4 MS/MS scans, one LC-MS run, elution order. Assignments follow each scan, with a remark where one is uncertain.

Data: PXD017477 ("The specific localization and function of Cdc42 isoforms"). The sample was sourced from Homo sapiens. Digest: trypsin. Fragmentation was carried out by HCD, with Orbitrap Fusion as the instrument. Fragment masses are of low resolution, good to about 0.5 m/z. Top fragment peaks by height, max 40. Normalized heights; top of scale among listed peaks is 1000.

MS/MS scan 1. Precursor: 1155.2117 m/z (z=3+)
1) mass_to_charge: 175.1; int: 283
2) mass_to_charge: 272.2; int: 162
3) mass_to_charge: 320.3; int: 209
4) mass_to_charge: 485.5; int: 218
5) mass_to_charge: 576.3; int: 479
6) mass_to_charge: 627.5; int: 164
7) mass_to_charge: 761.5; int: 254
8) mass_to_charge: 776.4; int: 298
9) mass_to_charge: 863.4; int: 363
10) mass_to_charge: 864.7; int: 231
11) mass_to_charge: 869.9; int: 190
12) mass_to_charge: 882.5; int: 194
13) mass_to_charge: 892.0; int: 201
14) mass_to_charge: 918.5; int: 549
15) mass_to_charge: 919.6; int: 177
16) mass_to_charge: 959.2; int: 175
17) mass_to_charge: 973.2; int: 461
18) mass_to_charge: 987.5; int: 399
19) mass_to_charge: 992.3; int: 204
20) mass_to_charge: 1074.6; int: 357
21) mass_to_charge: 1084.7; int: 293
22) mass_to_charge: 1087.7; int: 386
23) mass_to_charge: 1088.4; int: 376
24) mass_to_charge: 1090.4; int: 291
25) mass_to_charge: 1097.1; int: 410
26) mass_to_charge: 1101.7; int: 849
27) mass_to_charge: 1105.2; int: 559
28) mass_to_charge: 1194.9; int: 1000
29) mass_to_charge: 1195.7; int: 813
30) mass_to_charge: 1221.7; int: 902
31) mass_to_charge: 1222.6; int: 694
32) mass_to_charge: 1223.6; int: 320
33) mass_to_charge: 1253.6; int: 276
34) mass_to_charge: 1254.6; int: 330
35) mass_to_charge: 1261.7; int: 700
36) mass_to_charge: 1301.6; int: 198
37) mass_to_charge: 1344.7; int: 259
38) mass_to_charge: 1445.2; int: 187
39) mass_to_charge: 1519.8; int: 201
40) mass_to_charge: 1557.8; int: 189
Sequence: YRPENTPEPVSTSVSHYGAEPTTVSPCPSSSAK isolated at M+1, 90%
Protein: Tyrosine-protein kinase Yes (YES1, P07947)
Location: 16-48
Species: Homo sapiens
Assignments:
1) mass_to_charge: 175.1; int: 283; id: ?
2) mass_to_charge: 272.2; int: 162; id: ?
3) mass_to_charge: 320.3; int: 209; id: b2
4) mass_to_charge: 485.5; int: 218; id: b8-H2O^2
5) mass_to_charge: 576.3; int: 479; id: y6
6) mass_to_charge: 627.5; int: 164; id: ?
7) mass_to_charge: 761.5; int: 254; id: b6
8) mass_to_charge: 776.4; int: 298; id: y8
9) mass_to_charge: 863.4; int: 363; id: y9
10) mass_to_charge: 864.7; int: 231; id: ?
11) mass_to_charge: 869.9; int: 190; id: ?
12) mass_to_charge: 882.5; int: 194; id: b16-H2O^2
13) mass_to_charge: 892.0; int: 201; id: ?
14) mass_to_charge: 918.5; int: 549; id: ?
15) mass_to_charge: 919.6; int: 177; id: ?
16) mass_to_charge: 959.2; int: 175; id: ?
17) mass_to_charge: 973.2; int: 461; id: b17^2
18) mass_to_charge: 987.5; int: 399; id: b8
19) mass_to_charge: 992.3; int: 204; id: ?
20) mass_to_charge: 1074.6; int: 357; id: ?
21) mass_to_charge: 1084.7; int: 293; id: b9
22) mass_to_charge: 1087.7; int: 386; id: ?
23) mass_to_charge: 1088.4; int: 376; id: ?
24) mass_to_charge: 1090.4; int: 291; id: ?
25) mass_to_charge: 1097.1; int: 410; id: y22^2
26) mass_to_charge: 1101.7; int: 849; id: b20^2
27) mass_to_charge: 1105.2; int: 559; id: ?
28) mass_to_charge: 1194.9; int: 1000; id: ?
29) mass_to_charge: 1195.7; int: 813; id: ?
30) mass_to_charge: 1221.7; int: 902; id: ?
31) mass_to_charge: 1222.6; int: 694; id: ?
32) mass_to_charge: 1223.6; int: 320; id: ?
33) mass_to_charge: 1253.6; int: 276; id: b11-NH3
34) mass_to_charge: 1254.6; int: 330; id: ?
35) mass_to_charge: 1261.7; int: 700; id: y13
36) mass_to_charge: 1301.6; int: 198; id: ?
37) mass_to_charge: 1344.7; int: 259; id: ?
38) mass_to_charge: 1445.2; int: 187; id: ?
39) mass_to_charge: 1519.8; int: 201; id: ?
40) mass_to_charge: 1557.8; int: 189; id: b14

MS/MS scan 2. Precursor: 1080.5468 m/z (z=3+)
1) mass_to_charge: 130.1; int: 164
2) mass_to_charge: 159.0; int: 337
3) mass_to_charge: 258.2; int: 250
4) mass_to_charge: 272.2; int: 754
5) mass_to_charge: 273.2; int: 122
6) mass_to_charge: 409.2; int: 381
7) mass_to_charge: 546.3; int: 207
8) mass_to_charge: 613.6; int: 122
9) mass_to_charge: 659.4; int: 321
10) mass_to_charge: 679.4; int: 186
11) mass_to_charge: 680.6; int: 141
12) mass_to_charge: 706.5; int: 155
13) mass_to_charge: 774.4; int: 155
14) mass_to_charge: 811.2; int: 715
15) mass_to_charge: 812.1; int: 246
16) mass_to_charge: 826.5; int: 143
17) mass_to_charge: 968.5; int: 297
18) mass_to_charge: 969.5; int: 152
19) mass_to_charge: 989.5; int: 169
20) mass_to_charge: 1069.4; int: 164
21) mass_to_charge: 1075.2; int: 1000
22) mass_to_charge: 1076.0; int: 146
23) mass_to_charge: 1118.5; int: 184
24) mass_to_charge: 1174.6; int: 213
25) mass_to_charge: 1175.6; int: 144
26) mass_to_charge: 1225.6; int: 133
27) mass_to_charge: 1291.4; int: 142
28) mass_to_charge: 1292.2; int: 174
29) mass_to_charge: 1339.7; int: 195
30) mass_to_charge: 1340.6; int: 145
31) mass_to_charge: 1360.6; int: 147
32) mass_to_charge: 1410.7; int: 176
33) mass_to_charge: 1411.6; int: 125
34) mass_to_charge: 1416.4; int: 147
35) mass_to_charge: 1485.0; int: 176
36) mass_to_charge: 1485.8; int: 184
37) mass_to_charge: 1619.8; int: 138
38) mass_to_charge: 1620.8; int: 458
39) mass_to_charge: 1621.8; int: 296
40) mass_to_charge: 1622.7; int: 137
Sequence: no confident match

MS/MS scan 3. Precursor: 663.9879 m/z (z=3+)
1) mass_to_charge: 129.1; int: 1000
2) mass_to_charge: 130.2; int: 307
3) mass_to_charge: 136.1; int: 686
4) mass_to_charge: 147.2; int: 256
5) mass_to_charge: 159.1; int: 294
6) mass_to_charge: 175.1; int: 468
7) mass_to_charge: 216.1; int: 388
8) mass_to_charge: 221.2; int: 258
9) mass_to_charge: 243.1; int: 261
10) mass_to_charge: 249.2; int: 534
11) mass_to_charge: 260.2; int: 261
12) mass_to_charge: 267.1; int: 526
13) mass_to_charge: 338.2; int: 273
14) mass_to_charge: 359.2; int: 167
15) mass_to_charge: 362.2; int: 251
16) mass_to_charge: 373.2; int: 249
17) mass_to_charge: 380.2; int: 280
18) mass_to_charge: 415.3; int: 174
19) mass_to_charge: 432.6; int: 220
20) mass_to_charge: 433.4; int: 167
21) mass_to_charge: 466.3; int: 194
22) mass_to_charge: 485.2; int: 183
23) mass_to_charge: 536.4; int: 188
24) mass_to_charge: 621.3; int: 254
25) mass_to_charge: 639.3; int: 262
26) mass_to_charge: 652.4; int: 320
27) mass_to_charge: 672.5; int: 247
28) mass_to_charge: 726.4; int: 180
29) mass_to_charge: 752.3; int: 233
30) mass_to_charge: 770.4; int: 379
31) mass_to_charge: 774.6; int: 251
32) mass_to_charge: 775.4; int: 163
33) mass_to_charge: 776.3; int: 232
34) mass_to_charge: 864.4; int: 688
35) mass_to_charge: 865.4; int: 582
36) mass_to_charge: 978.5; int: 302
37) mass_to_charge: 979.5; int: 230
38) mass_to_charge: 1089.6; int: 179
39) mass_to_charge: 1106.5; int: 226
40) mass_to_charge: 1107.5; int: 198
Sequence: EHIMQMLQNPDWKYR isolated at M+1, 99%
Calculated monoisotopic mass: 1987.9397 Da
Protein: Importin-5 (IPO5, O00410)
Location: 361-375
Species: Homo sapiens
Assignments:
1) mass_to_charge: 129.1; int: 1000; id: ?
2) mass_to_charge: 130.2; int: 307; id: ?
3) mass_to_charge: 136.1; int: 686; id: imm(Y)
4) mass_to_charge: 147.2; int: 256; id: ?
5) mass_to_charge: 159.1; int: 294; id: imm(W)
6) mass_to_charge: 175.1; int: 468; id: y1
7) mass_to_charge: 216.1; int: 388; id: ?
8) mass_to_charge: 221.2; int: 258; id: ?
9) mass_to_charge: 243.1; int: 261; id: ?
10) mass_to_charge: 249.2; int: 534; id: b2-H2O
11) mass_to_charge: 260.2; int: 261; id: ?
12) mass_to_charge: 267.1; int: 526; id: b2
13) mass_to_charge: 338.2; int: 273; id: y2
14) mass_to_charge: 359.2; int: 167; id: ?
15) mass_to_charge: 362.2; int: 251; id: b3-H2O
16) mass_to_charge: 373.2; int: 249; id: ?
17) mass_to_charge: 380.2; int: 280; id: b3
18) mass_to_charge: 415.3; int: 174; id: ?
19) mass_to_charge: 432.6; int: 220; id: ?
20) mass_to_charge: 433.4; int: 167; id: ?
21) mass_to_charge: 466.3; int: 194; id: y3
22) mass_to_charge: 485.2; int: 183; id: ?
23) mass_to_charge: 536.4; int: 188; id: ?
24) mass_to_charge: 621.3; int: 254; id: b5-H2O
25) mass_to_charge: 639.3; int: 262; id: b5
26) mass_to_charge: 652.4; int: 320; id: y4
27) mass_to_charge: 672.5; int: 247; id: ?
28) mass_to_charge: 726.4; int: 180; id: ?
29) mass_to_charge: 752.3; int: 233; id: b6-H2O
30) mass_to_charge: 770.4; int: 379; id: b6
31) mass_to_charge: 774.6; int: 251; id: ?
32) mass_to_charge: 775.4; int: 163; id: ?
33) mass_to_charge: 776.3; int: 232; id: ?
34) mass_to_charge: 864.4; int: 688; id: y6
35) mass_to_charge: 865.4; int: 582; id: ?
36) mass_to_charge: 978.5; int: 302; id: y7
37) mass_to_charge: 979.5; int: 230; id: y7 13C
38) mass_to_charge: 1089.6; int: 179; id: ?
39) mass_to_charge: 1106.5; int: 226; id: y8
40) mass_to_charge: 1107.5; int: 198; id: y8 13C

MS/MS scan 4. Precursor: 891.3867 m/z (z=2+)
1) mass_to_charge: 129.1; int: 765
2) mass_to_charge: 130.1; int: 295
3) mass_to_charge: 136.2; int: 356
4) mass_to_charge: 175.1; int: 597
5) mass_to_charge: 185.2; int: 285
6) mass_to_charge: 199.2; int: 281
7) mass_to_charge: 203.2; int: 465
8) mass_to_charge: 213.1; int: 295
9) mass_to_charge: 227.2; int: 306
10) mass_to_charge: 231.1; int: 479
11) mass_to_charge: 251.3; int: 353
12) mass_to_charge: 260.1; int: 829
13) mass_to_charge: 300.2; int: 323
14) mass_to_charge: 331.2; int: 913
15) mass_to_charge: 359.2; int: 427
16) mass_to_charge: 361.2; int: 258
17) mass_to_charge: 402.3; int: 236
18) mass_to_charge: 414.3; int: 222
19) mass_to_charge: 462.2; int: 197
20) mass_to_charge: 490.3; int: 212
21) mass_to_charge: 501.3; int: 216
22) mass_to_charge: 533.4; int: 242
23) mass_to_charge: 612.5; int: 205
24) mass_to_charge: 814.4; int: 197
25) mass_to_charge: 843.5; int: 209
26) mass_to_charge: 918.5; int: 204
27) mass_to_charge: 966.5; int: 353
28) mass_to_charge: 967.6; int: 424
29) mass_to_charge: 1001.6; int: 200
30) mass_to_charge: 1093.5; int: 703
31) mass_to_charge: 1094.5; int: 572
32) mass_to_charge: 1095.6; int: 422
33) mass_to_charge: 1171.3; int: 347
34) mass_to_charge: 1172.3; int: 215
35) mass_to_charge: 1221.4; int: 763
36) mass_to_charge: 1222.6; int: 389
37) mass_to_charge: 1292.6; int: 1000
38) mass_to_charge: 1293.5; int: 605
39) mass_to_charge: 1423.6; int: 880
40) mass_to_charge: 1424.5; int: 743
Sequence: MAGVMAQCGGLE[-18.0106]CM[+15.9949]LNR, 30%; alternatively something else, 70%
Assignments:
1) mass_to_charge: 129.1; int: 765; id: ?
2) mass_to_charge: 130.1; int: 295; id: ?
3) mass_to_charge: 136.2; int: 356; id: ?
4) mass_to_charge: 175.1; int: 597; id: y1 or a2
5) mass_to_charge: 185.2; int: 285; id: ?
6) mass_to_charge: 199.2; int: 281; id: ?
7) mass_to_charge: 203.2; int: 465; id: b2
8) mass_to_charge: 213.1; int: 295; id: ?
9) mass_to_charge: 227.2; int: 306; id: ?
10) mass_to_charge: 231.1; int: 479; id: ?
11) mass_to_charge: 251.3; int: 353; id: ?
12) mass_to_charge: 260.1; int: 829; id: b3
13) mass_to_charge: 300.2; int: 323; id: ?
14) mass_to_charge: 331.2; int: 913; id: a4
15) mass_to_charge: 359.2; int: 427; id: b4
16) mass_to_charge: 361.2; int: 258; id: ?
17) mass_to_charge: 402.3; int: 236; id: y3
18) mass_to_charge: 414.3; int: 222; id: ?
19) mass_to_charge: 462.2; int: 197; id: a5
20) mass_to_charge: 490.3; int: 212; id: b5
21) mass_to_charge: 501.3; int: 216; id: ?
22) mass_to_charge: 533.4; int: 242; id: a6
23) mass_to_charge: 612.5; int: 205; id: ?
24) mass_to_charge: 814.4; int: 197; id: ?
25) mass_to_charge: 843.5; int: 209; id: ?
26) mass_to_charge: 918.5; int: 204; id: ?
27) mass_to_charge: 966.5; int: 353; id: ?
28) mass_to_charge: 967.6; int: 424; id: ?
29) mass_to_charge: 1001.6; int: 200; id: b11-H2O
30) mass_to_charge: 1093.5; int: 703; id: y10
31) mass_to_charge: 1094.5; int: 572; id: y10 13C
32) mass_to_charge: 1095.6; int: 422; id: ?
33) mass_to_charge: 1171.3; int: 347; id: ?
34) mass_to_charge: 1172.3; int: 215; id: ?
35) mass_to_charge: 1221.4; int: 763; id: y11
36) mass_to_charge: 1222.6; int: 389; id: y11 13C
37) mass_to_charge: 1292.6; int: 1000; id: y12
38) mass_to_charge: 1293.5; int: 605; id: y12 13C
39) mass_to_charge: 1423.6; int: 880; id: y13
40) mass_to_charge: 1424.5; int: 743; id: y13 13C